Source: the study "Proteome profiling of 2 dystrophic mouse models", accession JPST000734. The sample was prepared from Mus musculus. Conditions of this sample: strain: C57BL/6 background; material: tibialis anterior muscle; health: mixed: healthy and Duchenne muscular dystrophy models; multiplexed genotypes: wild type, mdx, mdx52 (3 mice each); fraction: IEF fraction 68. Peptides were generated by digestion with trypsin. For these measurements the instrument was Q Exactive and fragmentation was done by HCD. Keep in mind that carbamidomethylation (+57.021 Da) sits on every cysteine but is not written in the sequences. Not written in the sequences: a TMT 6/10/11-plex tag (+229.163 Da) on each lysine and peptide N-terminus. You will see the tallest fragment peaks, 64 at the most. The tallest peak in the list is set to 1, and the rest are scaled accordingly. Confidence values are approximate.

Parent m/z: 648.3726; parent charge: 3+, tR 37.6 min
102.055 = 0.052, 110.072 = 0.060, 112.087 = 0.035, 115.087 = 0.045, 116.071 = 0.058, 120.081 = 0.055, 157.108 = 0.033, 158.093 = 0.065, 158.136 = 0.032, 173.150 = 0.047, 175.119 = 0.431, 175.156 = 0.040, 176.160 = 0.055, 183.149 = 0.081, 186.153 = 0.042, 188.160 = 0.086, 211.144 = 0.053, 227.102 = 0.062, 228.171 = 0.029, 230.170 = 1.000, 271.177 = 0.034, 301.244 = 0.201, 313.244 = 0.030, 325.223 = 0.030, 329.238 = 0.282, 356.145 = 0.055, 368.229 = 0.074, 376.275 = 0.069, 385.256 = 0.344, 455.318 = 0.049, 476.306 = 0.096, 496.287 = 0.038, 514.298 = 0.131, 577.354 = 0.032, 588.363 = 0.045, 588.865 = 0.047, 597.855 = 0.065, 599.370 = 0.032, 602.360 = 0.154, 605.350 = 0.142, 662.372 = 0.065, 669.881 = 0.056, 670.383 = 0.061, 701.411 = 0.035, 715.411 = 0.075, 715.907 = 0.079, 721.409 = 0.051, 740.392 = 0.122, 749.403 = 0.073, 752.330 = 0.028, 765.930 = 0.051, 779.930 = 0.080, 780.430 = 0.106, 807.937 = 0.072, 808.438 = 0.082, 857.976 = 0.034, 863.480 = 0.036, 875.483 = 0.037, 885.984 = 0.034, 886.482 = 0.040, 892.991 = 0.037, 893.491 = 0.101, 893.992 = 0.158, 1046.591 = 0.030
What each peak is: 175.119 [y(1)]; 385.256 [y(3)]; 514.298 [y(4)]; 740.392 [y(6)]; 597.855 [y(8)++]; 669.881 [y(10)++]; 807.937 [y(12)++]; 329.238 [b(1)]; 476.306 [b(2)]; 605.350 [b(3)]; 662.372 [b(4)]; 749.403 [b(5)]; 602.360 [b(7)++]; 715.411 [b(9)++]; 779.930 [b(10)++]; 157.108 [y(1)-H2O]; 158.093 [y(1)-NH3]; 271.177 [y(2)-NH3]; 368.229 [y(3)-NH3]; 496.287 [y(4)-H2O]; 301.244 [a(1)]; 577.354 [a(3)]; 721.409 [a(5)]; 183.149 [int PL-CO]; 211.144 [int PL]; 227.102 [int PE]; 356.145 [int PEE]; 455.318 [int PK]; 599.370 [int GSPK]; 102.055 [imm E]; 112.087 [imm R-NH3]; 120.081 [imm F]; 230.170 [intact tag]; 670.383 [y(10)++ iso1]; 715.907 [b(9)++ iso1]; 780.430 [b(10)++ iso1]; 808.438 [y(12)++ iso1]
Best match: VFEGSPKPEEPLR
Conf.: very strong, 99%
Molecular formula: C83[13C]8H145N19[15N]2O25; Precursor mass error: +1.5 ppm; Cleavages seen: 9 of 12; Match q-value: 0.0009; Protein: Neutral cholesterol ester hydrolase 1 (Nceh1, Q8BLF1); Organism: Mus musculus; Stretches of unproven order: P6-K7, P8-E9, P11-L12